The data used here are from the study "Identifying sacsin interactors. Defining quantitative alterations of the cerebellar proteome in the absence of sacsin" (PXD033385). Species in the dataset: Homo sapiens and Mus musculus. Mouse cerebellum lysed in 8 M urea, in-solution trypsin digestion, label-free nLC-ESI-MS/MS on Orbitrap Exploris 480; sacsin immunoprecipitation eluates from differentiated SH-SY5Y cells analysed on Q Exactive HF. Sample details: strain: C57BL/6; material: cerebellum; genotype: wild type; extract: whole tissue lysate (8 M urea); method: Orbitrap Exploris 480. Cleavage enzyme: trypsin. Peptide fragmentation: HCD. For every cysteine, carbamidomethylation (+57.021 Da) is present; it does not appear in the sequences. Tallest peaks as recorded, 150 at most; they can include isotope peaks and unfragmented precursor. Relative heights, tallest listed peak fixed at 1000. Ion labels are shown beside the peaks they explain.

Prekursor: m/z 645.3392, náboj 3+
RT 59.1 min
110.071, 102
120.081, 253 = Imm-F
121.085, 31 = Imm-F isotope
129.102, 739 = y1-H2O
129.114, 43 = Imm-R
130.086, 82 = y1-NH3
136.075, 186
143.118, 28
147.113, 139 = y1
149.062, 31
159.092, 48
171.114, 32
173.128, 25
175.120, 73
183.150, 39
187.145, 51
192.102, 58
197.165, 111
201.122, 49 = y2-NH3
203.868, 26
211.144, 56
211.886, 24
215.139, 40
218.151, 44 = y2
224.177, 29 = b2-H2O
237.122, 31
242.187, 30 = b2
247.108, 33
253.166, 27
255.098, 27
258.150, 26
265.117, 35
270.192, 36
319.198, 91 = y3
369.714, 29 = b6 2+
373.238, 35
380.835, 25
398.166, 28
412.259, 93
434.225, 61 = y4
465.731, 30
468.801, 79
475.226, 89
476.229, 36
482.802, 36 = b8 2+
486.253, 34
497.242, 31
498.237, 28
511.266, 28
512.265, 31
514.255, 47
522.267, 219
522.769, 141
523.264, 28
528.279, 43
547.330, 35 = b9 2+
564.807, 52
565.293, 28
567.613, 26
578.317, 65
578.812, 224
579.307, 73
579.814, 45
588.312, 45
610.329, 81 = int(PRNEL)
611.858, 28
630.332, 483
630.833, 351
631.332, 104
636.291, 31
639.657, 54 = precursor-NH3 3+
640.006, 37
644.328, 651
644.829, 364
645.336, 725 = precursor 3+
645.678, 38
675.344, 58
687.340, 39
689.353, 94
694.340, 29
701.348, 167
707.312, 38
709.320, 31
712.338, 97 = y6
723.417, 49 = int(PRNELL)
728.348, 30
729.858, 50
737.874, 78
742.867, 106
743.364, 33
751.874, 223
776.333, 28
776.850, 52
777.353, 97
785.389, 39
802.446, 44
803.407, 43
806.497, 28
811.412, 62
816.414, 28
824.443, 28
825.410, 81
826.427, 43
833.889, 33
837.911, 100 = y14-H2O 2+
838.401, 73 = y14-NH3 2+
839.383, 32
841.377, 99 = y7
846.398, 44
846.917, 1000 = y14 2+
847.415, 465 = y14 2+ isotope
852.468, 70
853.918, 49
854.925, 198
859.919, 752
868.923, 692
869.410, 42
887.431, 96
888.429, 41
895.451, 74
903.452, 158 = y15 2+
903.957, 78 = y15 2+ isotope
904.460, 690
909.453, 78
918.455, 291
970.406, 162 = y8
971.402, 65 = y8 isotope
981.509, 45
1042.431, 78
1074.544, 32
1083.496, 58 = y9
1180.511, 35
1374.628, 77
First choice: KIPRNELLEEFMDTAK, 0.99
Mods: none; Molecular formula: C85H140N22O27S; Monoisotopic mass: 1932.9979 Da; Precursor mass error: -1.1 ppm; Matched intensity: 34%; Cleavages seen: 11 of 15; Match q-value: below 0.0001; Protein match: Small ribosomal subunit protein mS39 (Ptcd3, Q14C51); Protein's organism: Mus musculus; Measured neutral mass: 1932.996 Da; Residues the ladder does not order: P3-E6, F11-M12